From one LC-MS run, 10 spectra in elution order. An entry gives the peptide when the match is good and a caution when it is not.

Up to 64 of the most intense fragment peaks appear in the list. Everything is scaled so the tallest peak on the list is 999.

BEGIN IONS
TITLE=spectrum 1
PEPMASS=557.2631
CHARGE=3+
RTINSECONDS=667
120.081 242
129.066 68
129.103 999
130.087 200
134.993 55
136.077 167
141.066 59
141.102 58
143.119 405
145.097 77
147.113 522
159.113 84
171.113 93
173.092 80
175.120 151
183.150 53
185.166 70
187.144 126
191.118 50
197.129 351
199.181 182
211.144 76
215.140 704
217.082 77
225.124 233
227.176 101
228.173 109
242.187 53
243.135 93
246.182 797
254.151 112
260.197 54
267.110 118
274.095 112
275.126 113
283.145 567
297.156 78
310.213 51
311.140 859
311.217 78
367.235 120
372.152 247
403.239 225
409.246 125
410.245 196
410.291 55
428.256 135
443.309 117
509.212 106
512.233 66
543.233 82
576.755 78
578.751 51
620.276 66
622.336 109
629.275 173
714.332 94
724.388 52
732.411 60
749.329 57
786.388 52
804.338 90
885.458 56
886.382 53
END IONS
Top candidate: ELGITAGSHSAHHHES, 90%
Modifications: none
Calculated mass: 1668.7604 Da
Error: +4.2 ppm
Order not shown by the fragments: E1-L2, G3-I4, G7-H9, S10-H12, H14-S16
Fragment assignments:
| m/z | ion |
|---|---|
| 215.140 | a2 |
| 217.082 | y2-H2O |
| 225.124 | b2-H2O |
| 243.135 | b2 |
| 372.152 | y3 |
| 509.212 | y4 |
| 543.233 | y10^2 |
| 578.751 | y11^2 |
| 620.276 | y12-H2O^2 |
| 629.275 | y12^2 |
| 714.332 | y14^2 |
| 804.338 | y7 |

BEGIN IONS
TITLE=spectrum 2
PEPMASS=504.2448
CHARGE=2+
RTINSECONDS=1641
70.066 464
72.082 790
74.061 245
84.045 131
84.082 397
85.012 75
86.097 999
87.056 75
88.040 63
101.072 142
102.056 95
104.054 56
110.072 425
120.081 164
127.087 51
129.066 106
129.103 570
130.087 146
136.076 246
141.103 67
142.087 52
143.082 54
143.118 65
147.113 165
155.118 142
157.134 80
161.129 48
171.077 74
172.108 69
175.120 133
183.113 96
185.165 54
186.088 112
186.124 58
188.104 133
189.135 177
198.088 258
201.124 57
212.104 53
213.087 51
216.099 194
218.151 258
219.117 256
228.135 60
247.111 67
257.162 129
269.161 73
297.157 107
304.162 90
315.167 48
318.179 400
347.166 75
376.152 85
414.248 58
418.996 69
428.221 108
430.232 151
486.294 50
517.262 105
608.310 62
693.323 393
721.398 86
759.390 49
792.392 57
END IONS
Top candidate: NTVPYDER[Methyl], 55% or NTVPYDE[Methyl]R, 35%
Same sequence; the site is what is uncertain.
Protein: Serine hydroxymethyltransferase (glyA, A0A2C9CE24)
Residues: 341-348
Fragment assignments (first sequence):
| m/z | ion |
|---|---|
| 70.066 | imm. P |
| 72.082 | imm. V |
| 74.061 | imm. T |
| 84.045 | imm. E-H2O |
| 87.056 | a1 |
| 88.040 | imm. D |
| 102.056 | imm. E |
| 136.076 | imm. Y |
| 172.108 | y1-NH3 |
| 188.104 | a2 |
| 189.135 | y1 |
| 198.088 | b2-H2O |
| 216.099 | b2 |
| 297.157 | b3-H2O |
| 315.167 | b3 |
| 318.179 | y2 |
| 347.166 | y5^2 |
| 376.152 | internal PYD |
| 693.323 | y5 |
| 792.392 | y6 |

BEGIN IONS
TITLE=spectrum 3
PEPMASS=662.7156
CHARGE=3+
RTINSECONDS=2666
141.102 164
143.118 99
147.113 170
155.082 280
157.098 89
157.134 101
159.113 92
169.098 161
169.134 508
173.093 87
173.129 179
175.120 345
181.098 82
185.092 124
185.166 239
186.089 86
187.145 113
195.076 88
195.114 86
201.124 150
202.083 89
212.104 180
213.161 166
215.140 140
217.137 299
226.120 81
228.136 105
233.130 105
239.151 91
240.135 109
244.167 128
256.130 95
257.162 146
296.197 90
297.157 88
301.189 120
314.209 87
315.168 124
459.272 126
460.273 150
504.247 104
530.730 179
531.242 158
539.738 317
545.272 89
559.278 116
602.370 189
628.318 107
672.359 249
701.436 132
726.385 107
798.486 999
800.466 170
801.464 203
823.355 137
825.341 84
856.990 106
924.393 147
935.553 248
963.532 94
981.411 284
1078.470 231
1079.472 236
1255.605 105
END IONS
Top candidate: unknown

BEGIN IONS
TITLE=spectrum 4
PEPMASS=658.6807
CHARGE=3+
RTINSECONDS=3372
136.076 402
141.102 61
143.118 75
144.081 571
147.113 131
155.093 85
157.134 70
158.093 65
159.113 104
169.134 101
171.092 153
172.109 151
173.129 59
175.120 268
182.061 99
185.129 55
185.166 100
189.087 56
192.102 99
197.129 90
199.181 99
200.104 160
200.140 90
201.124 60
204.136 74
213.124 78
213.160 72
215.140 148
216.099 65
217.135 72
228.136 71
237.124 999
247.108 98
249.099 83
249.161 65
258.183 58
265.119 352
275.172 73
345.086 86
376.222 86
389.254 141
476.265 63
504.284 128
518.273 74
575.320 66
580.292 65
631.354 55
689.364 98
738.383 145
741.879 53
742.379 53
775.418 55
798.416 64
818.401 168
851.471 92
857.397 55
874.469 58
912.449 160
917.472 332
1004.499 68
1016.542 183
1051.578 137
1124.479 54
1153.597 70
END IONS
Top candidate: TYILTNNHVVENADTIR isolated at M+1, 99%
Modifications: none
Calculated mass: 1972.0014 Da
Protein: Similar to serine proteinase HtrA/DegQ/DegS family (htrA, Q1Q415)
Residues: 132-148
Order not shown by the fragments: T1-Y2, T5-N7, T15-I16
Fragment assignments:
| m/z | ion |
|---|---|
| 136.076 | imm. Y |
| 158.093 | y1-NH3 |
| 175.120 | y1 |
| 197.129 | internal LT-H2O |
| 215.140 | internal LT |
| 216.099 | internal TN |
| 237.124 | a2 |
| 247.108 | b2-H2O |
| 265.119 | b2 |
| 389.254 | y3 |
| 504.284 | y4 |
| 575.320 | y5 |
| 689.364 | y6 |
| 741.879 | y13^2 |
| 742.379 | y13^2 M+1 |
| 798.416 | y14^2 |
| 818.401 | y7 |
| 917.472 | y8 |
| 1016.542 | y9 |
| 1153.597 | y10 |

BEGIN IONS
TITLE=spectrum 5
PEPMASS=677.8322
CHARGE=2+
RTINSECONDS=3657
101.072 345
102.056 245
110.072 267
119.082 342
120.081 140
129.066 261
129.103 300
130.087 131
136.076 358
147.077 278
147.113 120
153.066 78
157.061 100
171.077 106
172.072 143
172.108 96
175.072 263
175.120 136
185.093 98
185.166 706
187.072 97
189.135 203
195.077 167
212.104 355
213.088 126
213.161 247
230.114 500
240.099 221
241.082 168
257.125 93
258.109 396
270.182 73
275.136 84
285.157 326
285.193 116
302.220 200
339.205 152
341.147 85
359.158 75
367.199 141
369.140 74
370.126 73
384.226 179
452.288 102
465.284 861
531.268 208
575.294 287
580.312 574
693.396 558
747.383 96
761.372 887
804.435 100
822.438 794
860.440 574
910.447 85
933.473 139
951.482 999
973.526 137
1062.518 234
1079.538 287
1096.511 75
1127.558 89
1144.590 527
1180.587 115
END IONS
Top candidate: SSTQEELDYLR[Methyl], 90%
Modifications: methylation on R11
Calculated mass: 1353.6412 Da
Error: +6.4 ppm
Order not shown by the fragments: none
Fragment assignments:
| m/z | ion |
|---|---|
| 101.072 | imm. Q |
| 102.056 | imm. E |
| 136.076 | imm. Y |
| 147.077 | a2 |
| 157.061 | b2-H2O |
| 172.108 | y1-NH3 |
| 175.072 | b2 |
| 189.135 | y1 |
| 212.104 | internal TQ-H2O |
| 230.114 | internal TQ |
| 258.109 | b3-H2O |
| 285.193 | y2-NH3 |
| 302.220 | y2 |
| 341.147 | internal TQE-H2O |
| 359.158 | internal TQE |
| 465.284 | y3 |
| 531.268 | y8-H2O^2 |
| 580.312 | y4 |
| 693.396 | y5 |
| 804.435 | y6-H2O |
| 822.438 | y6 |
| 933.473 | y7-H2O |
| 951.482 | y7 |
| 1062.518 | y8-NH3 |
| 1079.538 | y8 |
| 1180.587 | y9 |

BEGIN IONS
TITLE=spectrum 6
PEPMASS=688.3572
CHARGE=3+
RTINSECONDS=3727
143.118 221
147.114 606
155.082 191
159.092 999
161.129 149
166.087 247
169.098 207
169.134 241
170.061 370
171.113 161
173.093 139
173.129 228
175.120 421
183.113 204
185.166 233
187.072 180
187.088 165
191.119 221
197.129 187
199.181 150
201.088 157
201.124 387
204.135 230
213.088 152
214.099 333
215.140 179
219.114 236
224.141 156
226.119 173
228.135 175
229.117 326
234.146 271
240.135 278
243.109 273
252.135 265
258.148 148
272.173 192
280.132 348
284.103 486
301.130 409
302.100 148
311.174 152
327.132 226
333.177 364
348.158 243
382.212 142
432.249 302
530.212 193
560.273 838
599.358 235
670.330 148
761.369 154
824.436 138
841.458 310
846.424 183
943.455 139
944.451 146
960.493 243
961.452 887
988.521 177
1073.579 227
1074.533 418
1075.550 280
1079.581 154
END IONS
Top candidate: KAAQSINQFLN[Deamidated]GEEVVGEK isolated at M+1, 85% or anything else, 15%
Modifications: deamidation on N11
Calculated mass: 2061.0378 Da
Protein: Putative NAD(P) oxidoreductase, FAD-containing subunit (KsCSTR_46790, Q1PW50)
Residues: 494-512
Order not shown by the fragments: K1-I6, N7-Q8, G12-V15, G17-E18
Fragment assignments:
| m/z | ion |
|---|---|
| 147.114 | y1 |
| 183.113 | b2-NH3 |
| 191.119 | b4-H2O^2 |
| 258.148 | y2-H2O |
| 302.100 | internal N[Deamidated]GE |
| 333.177 | y3 |
| 382.212 | b4-NH3 |
| 432.249 | y4 |
| 599.358 | b6 |
| 824.436 | b8-NH3 |
| 841.458 | b8 |
| 846.424 | y8 |
| 943.455 | y9-H2O |
| 944.451 | y9-H2O M+1 |
| 961.452 | y9 |
| 988.521 | b9 |
| 1074.533 | y10 |

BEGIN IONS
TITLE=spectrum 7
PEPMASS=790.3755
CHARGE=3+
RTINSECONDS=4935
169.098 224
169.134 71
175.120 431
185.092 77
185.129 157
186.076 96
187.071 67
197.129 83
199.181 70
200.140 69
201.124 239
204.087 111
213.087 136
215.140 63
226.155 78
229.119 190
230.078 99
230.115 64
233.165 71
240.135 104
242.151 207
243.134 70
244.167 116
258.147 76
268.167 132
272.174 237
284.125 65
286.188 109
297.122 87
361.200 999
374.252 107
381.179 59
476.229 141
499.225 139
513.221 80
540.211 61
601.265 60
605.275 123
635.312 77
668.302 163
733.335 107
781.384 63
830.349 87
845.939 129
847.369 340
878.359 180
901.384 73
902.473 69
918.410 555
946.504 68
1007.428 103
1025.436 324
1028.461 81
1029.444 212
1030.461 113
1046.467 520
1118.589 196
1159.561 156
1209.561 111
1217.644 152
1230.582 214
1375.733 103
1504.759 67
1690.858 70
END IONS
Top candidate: DNQKDGYGFIAIQANQEDWR isolated at M+1, 99%
Modifications: none
Calculated mass: 2367.0880 Da
Protein: Glutamate synthase (NADPH) large chain (KsCSTR_11170, Q1PYI0)
Residues: 179-198
Order not shown by the fragments: D1-N2, Q3-D5, G6-G8
Fragment assignments:
| m/z | ion |
|---|---|
| 175.120 | y1 |
| 185.129 | internal IA |
| 230.078 | b2 |
| 242.151 | internal IQ |
| 361.200 | y2 |
| 476.229 | y3 |
| 513.221 | b9^2 |
| 601.265 | b5 |
| 605.275 | y4 |
| 733.335 | y5 |
| 830.349 | y6-NH3 |
| 847.369 | y6 |
| 878.359 | b8 |
| 901.384 | y7-NH3 |
| 918.410 | y7 |
| 1007.428 | b9-H2O |
| 1025.436 | b9 |
| 1028.461 | y8-H2O |
| 1029.444 | y8-NH3 |
| 1046.467 | y8 |
| 1159.561 | y9 |
| 1209.561 | b11 |
| 1230.582 | y10 |

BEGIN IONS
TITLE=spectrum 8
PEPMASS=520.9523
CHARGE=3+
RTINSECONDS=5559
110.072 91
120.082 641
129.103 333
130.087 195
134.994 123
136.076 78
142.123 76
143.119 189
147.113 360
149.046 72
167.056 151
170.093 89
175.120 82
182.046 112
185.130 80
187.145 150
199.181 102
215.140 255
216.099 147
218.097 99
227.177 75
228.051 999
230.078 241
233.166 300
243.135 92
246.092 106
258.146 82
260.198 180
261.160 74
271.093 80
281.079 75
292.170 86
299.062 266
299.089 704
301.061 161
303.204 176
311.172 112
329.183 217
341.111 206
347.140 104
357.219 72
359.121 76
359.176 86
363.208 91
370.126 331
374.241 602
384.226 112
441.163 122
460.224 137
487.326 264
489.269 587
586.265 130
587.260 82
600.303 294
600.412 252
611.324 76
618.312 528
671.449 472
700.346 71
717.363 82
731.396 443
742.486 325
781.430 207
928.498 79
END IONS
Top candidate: LTNMLSGILEN[Deamidated]NLK, 95%
Modifications: deamidation on N11
Calculated mass: 1559.8229 Da
Error: +7.8 ppm
Order not shown by the fragments: L1-T2, L5-G7
Fragment assignments:
| m/z | ion |
|---|---|
| 129.103 | y1-H2O |
| 130.087 | y1-NH3 |
| 147.113 | y1 |
| 187.145 | a2 |
| 215.140 | b2 |
| 258.146 | internal LSG |
| 260.198 | y2 |
| 311.172 | b3-H2O |
| 329.183 | b3 |
| 341.111 | internal EN[Deamidated]N-H2O |
| 347.140 | internal TNM |
| 357.219 | y3-NH3 |
| 359.121 | internal EN[Deamidated]N |
| 359.176 | internal NML |
| 374.241 | y3 |
| 460.224 | b4 |
| 489.269 | y4 |
| 600.303 | y5-H2O |
| 618.312 | y5 |
| 717.363 | b7 |
| 731.396 | y6 |

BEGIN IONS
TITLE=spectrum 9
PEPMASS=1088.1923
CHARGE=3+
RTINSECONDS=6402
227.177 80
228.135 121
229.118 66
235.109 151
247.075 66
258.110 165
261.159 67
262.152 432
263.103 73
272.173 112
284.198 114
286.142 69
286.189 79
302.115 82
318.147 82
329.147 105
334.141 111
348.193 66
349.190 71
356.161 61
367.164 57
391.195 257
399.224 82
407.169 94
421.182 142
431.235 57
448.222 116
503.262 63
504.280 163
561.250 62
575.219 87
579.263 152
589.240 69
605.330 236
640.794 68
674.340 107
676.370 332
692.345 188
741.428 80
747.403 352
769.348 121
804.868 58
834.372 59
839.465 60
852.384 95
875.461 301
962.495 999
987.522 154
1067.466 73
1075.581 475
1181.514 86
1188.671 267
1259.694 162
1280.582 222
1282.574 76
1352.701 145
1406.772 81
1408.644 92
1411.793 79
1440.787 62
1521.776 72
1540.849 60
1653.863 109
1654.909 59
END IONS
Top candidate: ATGFAMLC[Carbamidomethyl]SQNVQEAMDFALISQAATLESR isolated at M+2, 99%
Modifications: carbamidomethylation on C8
Calculated mass: 3259.5312 Da
Protein: Pyruvate:ferredoxin (Flavodoxin) oxidoreductase (nifJ, Q1Q552)
Residues: 135-164
Order not shown by the fragments: A1-A5, S9-Q10, E14-D17, S29-R30
Fragment assignments:
| m/z | ion |
|---|---|
| 227.177 | internal LI |
| 228.135 | internal VQ |
| 235.109 | internal DF-CO |
| 247.075 | internal MD |
| 258.110 | internal QE |
| 262.152 | y2 |
| 263.103 | internal DF |
| 329.147 | internal QEA |
| 334.141 | internal DFA |
| 391.195 | y3 |
| 448.222 | b5 |
| 504.280 | y4 |
| 561.250 | b6-H2O |
| 579.263 | b6 |
| 605.330 | y5 |
| 674.340 | b7-H2O |
| 676.370 | y6 |
| 692.345 | b7 |
| 747.403 | y7 |
| 834.372 | b8-H2O |
| 852.384 | b8 |
| 875.461 | y8 |
| 962.495 | y9 |
| 1067.466 | b10 |
| 1075.581 | y10 |
| 1181.514 | b11 |
| 1188.671 | y11 |
| 1259.694 | y12 |
| 1280.582 | b12 |
| 1406.772 | y13 |
| 1408.644 | b13 |

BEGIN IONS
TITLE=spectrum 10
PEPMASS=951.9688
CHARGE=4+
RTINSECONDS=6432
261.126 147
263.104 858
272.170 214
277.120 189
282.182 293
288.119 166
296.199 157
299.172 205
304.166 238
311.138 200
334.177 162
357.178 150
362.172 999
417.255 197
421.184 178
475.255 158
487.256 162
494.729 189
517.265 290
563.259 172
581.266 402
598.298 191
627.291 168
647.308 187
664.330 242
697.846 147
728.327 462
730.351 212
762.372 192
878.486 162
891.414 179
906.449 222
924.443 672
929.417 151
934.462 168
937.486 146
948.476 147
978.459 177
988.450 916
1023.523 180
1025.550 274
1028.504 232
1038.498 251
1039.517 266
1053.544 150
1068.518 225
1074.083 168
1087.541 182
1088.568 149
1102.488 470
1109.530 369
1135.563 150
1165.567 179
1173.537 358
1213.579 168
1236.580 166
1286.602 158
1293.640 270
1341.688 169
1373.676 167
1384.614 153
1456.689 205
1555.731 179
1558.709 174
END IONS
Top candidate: FDVLGETPLLC[Carbamidomethyl]NVHAEMAGYVLSLANPYFAM[Oxidation]TDK isolated at M+2, 90%
Modifications: carbamidomethylation on C11 and oxidation on M31
Calculated mass: 3801.8092 Da
Order not shown by the fragments: F1-D2, G5-T7, P8-Y20, V21-L22, P27-Y28, A30-K34
Fragment assignments:
| m/z | ion |
|---|---|
| 263.104 | b2 |
| 288.119 | internal GET |
| 299.172 | internal LAN |
| 334.177 | a3 |
| 362.172 | b3 |
| 475.255 | b4 |
| 494.729 | y8^2 |
| 517.265 | y5-CH4SO |
| 563.259 | y5-H2O |
| 581.266 | y5 |
| 664.330 | y6-CH4SO |
| 728.327 | y6 |
| 762.372 | b7 |
| 988.450 | y8 |
| 1038.498 | y9-CH4SO |
| 1102.488 | y9 |
| 1109.530 | b20^2 |
| 1173.537 | y10 |
| 1213.579 | y22-H2O^2 |
| 1286.602 | y11 |
| 1373.676 | y12 |

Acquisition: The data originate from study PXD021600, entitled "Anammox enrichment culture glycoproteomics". Species in the dataset: Candidatus Kuenenia stuttgartensis and Candidatus Brocadia sapporoensis. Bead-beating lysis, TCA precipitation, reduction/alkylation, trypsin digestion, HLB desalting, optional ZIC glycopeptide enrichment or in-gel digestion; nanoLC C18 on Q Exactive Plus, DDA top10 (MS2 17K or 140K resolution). Experimental condition: material: enrichment culture biomass. For digestion, trypsin was used. Fragmented using HCD.